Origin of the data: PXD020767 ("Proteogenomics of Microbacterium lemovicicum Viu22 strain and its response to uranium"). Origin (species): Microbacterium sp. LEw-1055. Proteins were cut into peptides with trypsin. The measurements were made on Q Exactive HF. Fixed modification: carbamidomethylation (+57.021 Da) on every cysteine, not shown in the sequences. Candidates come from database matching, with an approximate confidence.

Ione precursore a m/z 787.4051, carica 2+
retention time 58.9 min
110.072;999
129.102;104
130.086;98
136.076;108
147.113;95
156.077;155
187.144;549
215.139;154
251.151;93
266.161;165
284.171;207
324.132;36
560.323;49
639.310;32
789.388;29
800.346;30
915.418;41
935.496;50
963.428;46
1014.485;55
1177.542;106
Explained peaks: 147.113 (y_1); 284.171 (y_2); 560.323 (y_4); 935.496 (y_7); 215.139 (b_2); 639.310 (b_6); 915.418 (b_8); 1014.485 (b_9); 1177.542 (b_10); 129.102 (y_1-H2O); 130.086 (y_1-NH3); 266.161 (y_2-H2O); 187.144 (a_2); 251.151 (int. LH); 324.132 (int. GEH); 110.072 (H immonium); 136.076 (Y immonium)
Possible sequences:
1. TLTGEHFEVYLHK (99%)
PTMs: none
Chemical formula: C73H108N18O21
Monoisotopic mass: 1572.7936 Da
Bonds covered: 7 of 12
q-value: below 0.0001